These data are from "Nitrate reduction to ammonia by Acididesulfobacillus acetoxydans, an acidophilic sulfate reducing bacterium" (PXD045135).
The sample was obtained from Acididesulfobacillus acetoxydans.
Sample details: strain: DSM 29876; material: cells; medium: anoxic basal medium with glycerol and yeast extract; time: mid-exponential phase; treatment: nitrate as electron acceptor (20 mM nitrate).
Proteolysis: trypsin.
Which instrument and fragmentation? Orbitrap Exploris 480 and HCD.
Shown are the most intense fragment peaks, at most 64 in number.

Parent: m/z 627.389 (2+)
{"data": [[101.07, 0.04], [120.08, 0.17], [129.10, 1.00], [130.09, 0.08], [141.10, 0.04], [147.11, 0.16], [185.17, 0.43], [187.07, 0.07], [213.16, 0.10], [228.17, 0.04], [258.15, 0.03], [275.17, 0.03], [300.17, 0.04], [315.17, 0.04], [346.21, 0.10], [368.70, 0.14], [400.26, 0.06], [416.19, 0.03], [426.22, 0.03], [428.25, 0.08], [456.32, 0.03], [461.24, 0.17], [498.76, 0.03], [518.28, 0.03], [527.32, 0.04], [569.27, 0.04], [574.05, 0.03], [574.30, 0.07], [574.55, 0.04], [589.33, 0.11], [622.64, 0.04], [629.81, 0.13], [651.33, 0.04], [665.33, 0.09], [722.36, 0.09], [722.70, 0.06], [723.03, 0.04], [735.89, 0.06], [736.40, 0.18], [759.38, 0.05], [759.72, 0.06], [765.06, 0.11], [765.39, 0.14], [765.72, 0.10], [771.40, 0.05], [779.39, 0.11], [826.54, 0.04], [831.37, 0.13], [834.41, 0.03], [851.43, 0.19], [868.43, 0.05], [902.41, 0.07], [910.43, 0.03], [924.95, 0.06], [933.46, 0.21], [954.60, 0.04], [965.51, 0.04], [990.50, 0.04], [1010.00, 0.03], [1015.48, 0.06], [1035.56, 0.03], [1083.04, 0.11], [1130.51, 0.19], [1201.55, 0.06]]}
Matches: {"LWQKELPVLK": 0.90}
Modified residues: none | Elemental formula: C61H100N14O14 | Calculated mass: 1252.7543 Da | Intensity explained: 23% | Bonds covered: 4 of 9 | Organism: Acididesulfobacillus acetoxydans | Observed mass: 1252.763 Da
Assigned peaks:
147.11,y1
456.32,y4
826.54,y7
954.60,y8
300.17,b2
129.10,y1-H2O
130.09,y1-NH3
101.07,immonium Q
Probable second peptide in the scan: IVKGEIPAREDFDALDFKDAQK (4+, m/z 627.08): b2 213.16, y2 275.17, y3 346.21, y4 461.24, b5 527.32, y5 589.33, y6 736.40, y7 851.43, y9 1035.56